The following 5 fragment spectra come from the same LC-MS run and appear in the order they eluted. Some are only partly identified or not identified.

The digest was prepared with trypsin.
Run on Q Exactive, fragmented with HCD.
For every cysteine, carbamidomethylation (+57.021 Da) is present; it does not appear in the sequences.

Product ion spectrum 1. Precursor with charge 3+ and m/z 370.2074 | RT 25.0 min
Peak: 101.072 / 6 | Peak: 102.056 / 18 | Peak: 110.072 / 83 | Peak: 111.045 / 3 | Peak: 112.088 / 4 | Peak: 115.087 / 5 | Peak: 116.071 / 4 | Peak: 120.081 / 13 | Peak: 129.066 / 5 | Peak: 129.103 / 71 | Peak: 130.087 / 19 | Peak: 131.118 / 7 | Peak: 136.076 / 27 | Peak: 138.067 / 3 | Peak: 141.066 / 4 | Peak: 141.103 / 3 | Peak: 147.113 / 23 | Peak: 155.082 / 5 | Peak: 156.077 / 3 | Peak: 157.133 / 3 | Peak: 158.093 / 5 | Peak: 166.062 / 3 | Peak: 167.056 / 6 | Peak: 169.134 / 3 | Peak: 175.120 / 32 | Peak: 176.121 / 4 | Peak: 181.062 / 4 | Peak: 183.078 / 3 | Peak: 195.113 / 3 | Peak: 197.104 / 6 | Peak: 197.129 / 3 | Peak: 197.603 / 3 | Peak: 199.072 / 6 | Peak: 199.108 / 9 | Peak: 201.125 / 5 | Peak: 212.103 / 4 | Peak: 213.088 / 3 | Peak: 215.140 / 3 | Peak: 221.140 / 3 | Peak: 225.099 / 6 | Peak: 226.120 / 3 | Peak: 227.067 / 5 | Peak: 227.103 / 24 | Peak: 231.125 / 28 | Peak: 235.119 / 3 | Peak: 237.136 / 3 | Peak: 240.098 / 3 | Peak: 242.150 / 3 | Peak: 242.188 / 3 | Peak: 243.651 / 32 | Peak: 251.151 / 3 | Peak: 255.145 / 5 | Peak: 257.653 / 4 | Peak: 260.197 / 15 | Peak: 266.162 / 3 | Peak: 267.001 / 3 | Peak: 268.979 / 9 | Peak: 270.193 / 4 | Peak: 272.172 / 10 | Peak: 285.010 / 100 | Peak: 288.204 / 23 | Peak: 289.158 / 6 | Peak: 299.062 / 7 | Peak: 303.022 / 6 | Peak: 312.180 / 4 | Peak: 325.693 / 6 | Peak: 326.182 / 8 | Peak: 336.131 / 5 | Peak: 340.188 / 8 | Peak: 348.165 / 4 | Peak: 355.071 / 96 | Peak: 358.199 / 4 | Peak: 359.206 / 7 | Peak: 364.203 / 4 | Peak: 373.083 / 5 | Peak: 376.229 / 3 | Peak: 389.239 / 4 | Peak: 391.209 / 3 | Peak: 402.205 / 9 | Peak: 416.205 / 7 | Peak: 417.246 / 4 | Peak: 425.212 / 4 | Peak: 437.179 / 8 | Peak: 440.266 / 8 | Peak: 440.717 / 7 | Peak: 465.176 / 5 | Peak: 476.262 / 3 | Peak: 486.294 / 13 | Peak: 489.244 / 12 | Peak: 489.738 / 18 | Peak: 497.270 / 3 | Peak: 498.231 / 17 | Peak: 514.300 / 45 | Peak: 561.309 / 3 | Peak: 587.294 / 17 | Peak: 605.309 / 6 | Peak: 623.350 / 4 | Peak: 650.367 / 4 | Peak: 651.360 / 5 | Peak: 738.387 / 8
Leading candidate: EDIKHPELK (confidence 99%)
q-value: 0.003
Peak assignments: 102.06 a1, 110.07 imm H, 129.10 y1-H2O, 130.09 y1-NH3, 147.11 y1, 227.07 b2-H2O, 235.12 b4-NH3^2+, 242.19 y2-H2O, 243.65 y4^2+, 260.20 y2, 312.18 y5^2+, 340.19 PEL internal, 364.20 prec-H2O^3+, 376.23 y6^2+, 389.24 y3, 416.21 b7-H2O^2+, 425.21 b7^2+, 486.29 y4, 605.31 b5-H2O, 623.35 y5

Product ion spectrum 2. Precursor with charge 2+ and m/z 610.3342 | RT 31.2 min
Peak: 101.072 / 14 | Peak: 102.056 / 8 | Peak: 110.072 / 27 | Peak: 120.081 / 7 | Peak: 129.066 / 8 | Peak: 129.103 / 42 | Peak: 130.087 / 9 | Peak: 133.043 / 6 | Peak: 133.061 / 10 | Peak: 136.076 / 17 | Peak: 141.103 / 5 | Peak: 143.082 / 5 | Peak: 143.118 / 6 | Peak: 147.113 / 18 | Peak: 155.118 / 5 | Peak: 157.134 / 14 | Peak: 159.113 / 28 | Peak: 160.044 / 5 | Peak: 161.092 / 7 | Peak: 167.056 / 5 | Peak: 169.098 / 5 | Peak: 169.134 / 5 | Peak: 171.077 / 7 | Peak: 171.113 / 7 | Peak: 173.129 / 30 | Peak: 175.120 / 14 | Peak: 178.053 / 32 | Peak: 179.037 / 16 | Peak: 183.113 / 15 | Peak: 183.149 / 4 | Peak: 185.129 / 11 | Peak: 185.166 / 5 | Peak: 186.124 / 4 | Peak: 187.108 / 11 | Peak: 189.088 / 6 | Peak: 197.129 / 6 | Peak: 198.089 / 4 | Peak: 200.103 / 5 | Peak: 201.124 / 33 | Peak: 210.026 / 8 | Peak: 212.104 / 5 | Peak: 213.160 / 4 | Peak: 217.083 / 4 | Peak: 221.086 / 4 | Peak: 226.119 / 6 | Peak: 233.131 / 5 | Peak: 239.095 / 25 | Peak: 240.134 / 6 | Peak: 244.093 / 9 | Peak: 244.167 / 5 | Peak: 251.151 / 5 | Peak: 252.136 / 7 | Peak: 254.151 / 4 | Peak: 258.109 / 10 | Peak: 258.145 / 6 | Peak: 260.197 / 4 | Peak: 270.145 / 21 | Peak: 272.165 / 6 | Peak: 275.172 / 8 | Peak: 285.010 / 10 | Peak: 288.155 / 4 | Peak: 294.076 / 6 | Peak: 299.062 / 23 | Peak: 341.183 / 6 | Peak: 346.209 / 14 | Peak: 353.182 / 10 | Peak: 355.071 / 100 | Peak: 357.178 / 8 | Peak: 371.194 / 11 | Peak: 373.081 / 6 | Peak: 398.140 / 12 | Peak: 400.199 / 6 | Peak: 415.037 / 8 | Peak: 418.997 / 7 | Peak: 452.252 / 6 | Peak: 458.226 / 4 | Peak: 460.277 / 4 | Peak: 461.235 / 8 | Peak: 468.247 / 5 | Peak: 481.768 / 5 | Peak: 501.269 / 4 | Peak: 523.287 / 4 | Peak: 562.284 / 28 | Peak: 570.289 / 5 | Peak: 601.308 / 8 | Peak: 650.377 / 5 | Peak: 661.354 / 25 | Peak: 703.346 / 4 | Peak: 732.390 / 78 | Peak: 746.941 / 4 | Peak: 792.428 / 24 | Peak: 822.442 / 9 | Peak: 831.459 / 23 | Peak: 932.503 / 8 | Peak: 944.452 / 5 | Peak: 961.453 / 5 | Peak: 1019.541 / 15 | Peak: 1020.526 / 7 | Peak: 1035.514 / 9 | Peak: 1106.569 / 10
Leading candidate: LSSTVAVTDAQK (confidence 99%)
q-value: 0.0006
Peak assignments: 101.07 imm Q, 129.10 y1-H2O, 130.09 y1-NH3, 147.11 y1, 173.13 a2, 183.11 b2-H2O, 201.12 b2, 258.15 y2-NH3, 270.15 b3-H2O, 275.17 y2, 288.16 b3, 346.21 y3, 371.19 b4-H2O, 461.24 y4, 501.27 y10-H2O^2+, 562.28 y5, 661.35 y6, 732.39 y7, 831.46 y8, 932.50 y9, 1019.54 y10, 1106.57 y11

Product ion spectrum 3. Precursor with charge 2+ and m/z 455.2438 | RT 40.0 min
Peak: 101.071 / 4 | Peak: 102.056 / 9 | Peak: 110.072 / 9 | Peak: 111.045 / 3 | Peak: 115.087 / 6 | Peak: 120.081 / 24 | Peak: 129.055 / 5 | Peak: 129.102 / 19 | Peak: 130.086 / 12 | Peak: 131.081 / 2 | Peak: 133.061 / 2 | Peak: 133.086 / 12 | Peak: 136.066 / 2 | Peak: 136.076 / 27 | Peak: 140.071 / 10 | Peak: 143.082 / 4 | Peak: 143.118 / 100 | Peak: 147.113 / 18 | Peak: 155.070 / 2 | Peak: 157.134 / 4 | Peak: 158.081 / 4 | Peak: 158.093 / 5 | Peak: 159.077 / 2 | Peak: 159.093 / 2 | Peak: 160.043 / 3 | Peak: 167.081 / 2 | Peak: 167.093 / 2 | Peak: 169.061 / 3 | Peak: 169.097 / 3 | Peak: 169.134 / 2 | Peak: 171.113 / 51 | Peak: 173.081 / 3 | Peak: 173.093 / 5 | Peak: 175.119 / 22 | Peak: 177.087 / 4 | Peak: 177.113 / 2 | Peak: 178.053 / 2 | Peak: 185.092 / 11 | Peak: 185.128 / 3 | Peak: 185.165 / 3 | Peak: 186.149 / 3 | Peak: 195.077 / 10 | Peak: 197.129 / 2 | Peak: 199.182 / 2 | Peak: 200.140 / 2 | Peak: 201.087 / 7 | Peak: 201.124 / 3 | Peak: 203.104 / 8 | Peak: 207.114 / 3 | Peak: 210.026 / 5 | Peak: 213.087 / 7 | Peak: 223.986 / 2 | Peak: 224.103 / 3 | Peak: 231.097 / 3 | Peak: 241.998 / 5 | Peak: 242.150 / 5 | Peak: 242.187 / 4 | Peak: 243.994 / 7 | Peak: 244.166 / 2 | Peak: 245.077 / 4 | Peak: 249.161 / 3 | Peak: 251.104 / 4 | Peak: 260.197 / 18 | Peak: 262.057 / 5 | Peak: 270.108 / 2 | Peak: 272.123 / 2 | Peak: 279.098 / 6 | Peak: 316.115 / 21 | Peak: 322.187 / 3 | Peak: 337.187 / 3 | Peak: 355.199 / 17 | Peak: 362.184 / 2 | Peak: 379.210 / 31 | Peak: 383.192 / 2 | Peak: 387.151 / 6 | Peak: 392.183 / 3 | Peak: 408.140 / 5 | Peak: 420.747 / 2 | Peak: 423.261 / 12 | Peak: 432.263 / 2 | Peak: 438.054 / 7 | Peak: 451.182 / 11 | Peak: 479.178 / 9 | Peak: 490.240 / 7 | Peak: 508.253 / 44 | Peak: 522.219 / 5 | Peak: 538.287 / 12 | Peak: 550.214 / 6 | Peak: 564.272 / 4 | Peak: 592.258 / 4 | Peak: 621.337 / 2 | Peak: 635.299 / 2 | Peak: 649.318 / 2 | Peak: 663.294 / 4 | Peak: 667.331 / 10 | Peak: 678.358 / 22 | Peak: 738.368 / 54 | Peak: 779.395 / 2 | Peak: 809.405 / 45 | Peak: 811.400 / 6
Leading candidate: VAAEDYLK via the M+1 peak (confidence 99%)
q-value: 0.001
Peak assignments: 102.06 imm E, 115.09 AA-CO internal, 129.10 y1-H2O, 130.09 y1-NH3, 136.08 imm Y, 143.08 AA internal, 143.12 a2, 147.11 y1, 171.11 b2, 173.09 AE-CO internal, 201.09 AE internal, 242.15 b3, 242.19 y2-H2O, 245.08 ED internal, 251.10 DY-CO internal, 260.20 y2, 272.12 AAE internal, 279.10 DY internal, 316.12 AED internal, 387.15 AAED internal, 392.18 DYL internal, 408.14 EDY internal, 423.26 y3, 479.18 AEDY internal, 538.29 y4, 649.32 y5-H2O, 667.33 y5, 738.37 y6, 809.41 y7

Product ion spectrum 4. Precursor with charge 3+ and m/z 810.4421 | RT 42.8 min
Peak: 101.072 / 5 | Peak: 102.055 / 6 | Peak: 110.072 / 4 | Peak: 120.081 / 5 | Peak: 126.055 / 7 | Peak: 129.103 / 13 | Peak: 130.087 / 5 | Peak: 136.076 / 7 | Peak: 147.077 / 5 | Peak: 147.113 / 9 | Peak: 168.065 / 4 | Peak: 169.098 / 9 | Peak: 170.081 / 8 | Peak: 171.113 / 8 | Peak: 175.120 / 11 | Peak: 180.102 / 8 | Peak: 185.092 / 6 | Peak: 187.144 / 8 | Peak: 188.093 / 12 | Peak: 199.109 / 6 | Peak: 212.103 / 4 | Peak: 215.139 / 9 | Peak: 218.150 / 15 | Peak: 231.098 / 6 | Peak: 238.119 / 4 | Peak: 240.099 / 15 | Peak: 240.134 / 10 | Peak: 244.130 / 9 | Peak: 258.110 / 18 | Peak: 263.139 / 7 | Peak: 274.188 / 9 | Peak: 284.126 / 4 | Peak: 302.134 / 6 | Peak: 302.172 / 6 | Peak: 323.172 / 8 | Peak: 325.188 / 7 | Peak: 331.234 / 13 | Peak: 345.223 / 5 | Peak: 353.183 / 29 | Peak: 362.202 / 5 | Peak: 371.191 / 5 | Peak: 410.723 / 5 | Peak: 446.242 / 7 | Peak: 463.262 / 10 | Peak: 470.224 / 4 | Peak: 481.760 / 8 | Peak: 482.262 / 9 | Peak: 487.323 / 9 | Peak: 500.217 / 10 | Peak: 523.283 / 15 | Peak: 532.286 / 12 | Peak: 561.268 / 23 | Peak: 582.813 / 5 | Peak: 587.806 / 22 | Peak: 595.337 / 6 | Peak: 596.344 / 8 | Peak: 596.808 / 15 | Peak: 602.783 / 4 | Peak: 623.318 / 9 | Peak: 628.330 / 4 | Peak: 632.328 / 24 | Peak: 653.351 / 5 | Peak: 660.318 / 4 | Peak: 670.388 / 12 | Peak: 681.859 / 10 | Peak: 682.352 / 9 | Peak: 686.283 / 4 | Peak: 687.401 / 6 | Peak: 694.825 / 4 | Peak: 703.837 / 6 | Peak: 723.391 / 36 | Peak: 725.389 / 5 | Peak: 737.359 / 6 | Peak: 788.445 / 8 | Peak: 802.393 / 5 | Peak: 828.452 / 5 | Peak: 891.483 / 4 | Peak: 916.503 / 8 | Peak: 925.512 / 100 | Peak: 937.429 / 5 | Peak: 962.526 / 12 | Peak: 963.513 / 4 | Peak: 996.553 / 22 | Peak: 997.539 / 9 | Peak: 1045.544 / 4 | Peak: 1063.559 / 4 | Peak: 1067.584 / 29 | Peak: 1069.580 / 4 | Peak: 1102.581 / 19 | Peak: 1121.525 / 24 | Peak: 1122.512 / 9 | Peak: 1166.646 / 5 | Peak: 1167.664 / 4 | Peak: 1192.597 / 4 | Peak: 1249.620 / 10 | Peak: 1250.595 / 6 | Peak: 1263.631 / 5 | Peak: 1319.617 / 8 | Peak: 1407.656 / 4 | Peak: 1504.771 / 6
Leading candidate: RQPAAAQPAGTEAVAAPVAPVEAVR via the M+2 peak (confidence 70%); else none of these (confidence 30%)
Peak assignments: 101.07 imm Q, 102.06 imm E, 175.12 y1, 274.19 y2, 345.22 y3, 362.20 b7^2+, 410.72 b8^2+, 446.24 b9^2+, 595.34 b6, 596.34 b6 13C, 653.35 y6-NH3, 670.39 y6, 723.39 b7, 891.48 b9, 1063.56 y23-NH3^2+, 1249.62 b13

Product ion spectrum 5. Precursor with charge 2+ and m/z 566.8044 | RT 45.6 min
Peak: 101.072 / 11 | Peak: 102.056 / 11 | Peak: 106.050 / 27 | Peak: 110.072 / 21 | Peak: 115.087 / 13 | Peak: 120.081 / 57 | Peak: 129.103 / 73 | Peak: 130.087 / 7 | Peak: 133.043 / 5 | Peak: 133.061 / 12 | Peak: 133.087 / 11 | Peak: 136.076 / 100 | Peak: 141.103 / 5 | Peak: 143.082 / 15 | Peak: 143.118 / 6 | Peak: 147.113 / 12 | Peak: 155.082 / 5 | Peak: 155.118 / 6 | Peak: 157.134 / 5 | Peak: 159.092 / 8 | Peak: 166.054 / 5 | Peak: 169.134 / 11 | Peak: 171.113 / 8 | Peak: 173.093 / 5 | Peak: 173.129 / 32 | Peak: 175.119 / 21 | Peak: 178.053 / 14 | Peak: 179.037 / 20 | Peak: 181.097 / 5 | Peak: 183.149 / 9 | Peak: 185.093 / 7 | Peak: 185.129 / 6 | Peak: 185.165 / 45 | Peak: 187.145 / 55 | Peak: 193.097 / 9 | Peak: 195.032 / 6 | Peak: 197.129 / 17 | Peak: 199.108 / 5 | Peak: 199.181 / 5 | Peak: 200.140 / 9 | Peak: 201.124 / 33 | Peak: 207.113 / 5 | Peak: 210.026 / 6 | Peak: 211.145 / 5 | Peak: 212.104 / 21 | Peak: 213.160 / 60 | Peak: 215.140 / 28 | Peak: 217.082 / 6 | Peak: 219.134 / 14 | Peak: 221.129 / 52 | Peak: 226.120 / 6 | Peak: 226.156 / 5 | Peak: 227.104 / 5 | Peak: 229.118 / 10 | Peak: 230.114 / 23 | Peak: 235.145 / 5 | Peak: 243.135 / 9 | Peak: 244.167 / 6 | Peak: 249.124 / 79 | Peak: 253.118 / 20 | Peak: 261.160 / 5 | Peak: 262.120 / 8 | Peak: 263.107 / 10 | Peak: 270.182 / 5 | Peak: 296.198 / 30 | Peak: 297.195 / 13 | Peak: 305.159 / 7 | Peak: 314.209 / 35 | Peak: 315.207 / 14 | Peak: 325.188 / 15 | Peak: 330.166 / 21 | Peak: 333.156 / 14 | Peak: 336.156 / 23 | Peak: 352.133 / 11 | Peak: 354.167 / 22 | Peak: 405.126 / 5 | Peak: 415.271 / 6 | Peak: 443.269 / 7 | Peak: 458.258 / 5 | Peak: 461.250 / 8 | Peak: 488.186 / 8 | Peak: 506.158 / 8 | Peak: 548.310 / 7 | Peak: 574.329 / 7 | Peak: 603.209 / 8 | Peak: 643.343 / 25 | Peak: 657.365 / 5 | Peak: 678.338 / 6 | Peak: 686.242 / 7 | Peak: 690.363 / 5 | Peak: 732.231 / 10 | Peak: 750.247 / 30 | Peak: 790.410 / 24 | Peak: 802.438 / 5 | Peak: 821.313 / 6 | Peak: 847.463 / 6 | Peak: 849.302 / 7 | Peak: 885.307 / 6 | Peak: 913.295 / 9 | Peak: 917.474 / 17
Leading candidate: TIDLDGQTIR via the M+1 peak (confidence 35%); else none of these (confidence 65%)
Peak assignments: 101.07 imm Q, 175.12 y1, 187.15 a2, 197.13 b2-H2O, 215.14 b2, 330.17 b3, 574.33 y5, 802.44 y7, 917.47 y8